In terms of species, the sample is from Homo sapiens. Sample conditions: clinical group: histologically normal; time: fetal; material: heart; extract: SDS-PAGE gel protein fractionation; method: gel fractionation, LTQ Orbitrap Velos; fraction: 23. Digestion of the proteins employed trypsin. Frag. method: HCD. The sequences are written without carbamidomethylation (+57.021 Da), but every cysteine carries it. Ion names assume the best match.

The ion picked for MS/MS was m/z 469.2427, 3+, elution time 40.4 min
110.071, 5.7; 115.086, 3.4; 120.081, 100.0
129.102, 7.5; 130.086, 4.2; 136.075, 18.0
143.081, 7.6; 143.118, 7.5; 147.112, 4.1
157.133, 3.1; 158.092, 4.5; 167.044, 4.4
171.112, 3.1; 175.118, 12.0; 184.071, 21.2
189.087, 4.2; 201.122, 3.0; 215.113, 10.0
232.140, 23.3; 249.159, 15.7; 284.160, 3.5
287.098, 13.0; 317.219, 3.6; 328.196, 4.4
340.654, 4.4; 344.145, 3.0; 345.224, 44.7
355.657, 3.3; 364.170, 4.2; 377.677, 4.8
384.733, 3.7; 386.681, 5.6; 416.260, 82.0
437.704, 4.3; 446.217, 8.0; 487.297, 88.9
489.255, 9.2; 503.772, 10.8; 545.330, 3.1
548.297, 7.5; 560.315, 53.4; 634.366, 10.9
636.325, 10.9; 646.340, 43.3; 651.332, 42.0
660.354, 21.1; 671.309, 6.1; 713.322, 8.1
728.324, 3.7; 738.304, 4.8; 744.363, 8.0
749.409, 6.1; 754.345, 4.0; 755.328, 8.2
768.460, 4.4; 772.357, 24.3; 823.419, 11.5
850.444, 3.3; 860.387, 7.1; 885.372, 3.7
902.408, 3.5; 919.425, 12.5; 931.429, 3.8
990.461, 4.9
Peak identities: 175.118 is y1 +R; 232.140 is y2 +G; 345.224 is y3 +L; 416.260 is y4 +A; 487.297 is y5 +A; 634.366 is y6 +F; 850.444 is y8 +DT; 503.772 is y9++ +R; 560.315 is y10++ +L; 386.681 is b6++; 919.425 is b7 +F; 990.461 is b8 +A; 158.092 is y1-NH3; 215.113 is y2-NH3; 328.196 is y3-NH3; 754.345 is b6-H2O; 755.328 is b6-NH3; 115.086 is int. AA-CO; 143.081 is int. AA; 143.118 is int. LG-CO; 171.112 is int. LG; 120.081 is immonium F
Candidate: (+42.01)-EDLRDTFAALGR (confidence 0.90)
Modified residues: acetylation on the N-terminus
Elemental formula: C60H96N18O21
Calculated monoisotopic mass: 1404.6997 Da
Precursor mass error: +4.6 ppm
Matched intensity: 57%
Cleavages seen: 9 of 11
Species: Homo sapiens
Order not fixed by the main ion series: E1-D2, D5-T6